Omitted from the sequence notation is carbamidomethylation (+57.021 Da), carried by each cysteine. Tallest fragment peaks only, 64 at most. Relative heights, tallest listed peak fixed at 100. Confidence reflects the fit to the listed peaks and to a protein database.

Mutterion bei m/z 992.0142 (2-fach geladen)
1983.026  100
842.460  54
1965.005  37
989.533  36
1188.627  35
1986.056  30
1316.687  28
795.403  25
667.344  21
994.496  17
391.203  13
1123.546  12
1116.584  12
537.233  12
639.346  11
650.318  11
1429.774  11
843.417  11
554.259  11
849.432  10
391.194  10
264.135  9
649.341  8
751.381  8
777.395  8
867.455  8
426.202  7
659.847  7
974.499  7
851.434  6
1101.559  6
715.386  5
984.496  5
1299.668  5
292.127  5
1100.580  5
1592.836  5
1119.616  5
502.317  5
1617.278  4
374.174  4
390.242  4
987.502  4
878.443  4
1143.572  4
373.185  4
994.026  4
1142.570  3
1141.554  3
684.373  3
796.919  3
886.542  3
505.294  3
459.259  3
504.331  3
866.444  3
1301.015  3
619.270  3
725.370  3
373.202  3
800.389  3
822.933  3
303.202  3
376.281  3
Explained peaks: 264.135 a2, 292.127 b2, 373.185 b3-H2O, 374.174 b3-NH3, 391.194 b3, 426.202 int. YVY, 502.317 y4, 537.233 b4-NH3, 554.259 b4, 639.346 a5, 649.341 b5-H2O, 650.318 b5-NH3, 667.344 b5, 715.386 y12++, 777.395 b6-H2O, 795.403 b6, 796.919 y13++, 842.460 y7, 866.444 b7, 989.533 y8, 994.496 b8, 1100.580 y9-NH3, 1123.546 b9-H2O, 1141.554 b9, 1188.627 y10, 1299.668 y11-NH3, 1316.687 y11, 1429.774 y12, 1592.836 y13, 1983.026 precursor
Peptide: QYVYLQAQFPDQLLEK [0.99]
PTMs: none
Chemical formula: C93H139N21O27
Mass error: -0.5 ppm
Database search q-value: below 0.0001
Observed mass: 1982.014 Da
Order taken from the database: Q1-Y2, P10-Q12, L13-K16

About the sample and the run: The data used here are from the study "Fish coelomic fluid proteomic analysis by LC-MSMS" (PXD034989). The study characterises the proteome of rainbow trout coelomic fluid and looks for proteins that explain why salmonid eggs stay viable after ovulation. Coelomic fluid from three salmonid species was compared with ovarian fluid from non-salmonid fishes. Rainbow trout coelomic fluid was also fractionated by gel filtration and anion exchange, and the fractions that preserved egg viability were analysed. Proteolysis was carried out with trypsin. The peptides were measured on timsTOF Pro.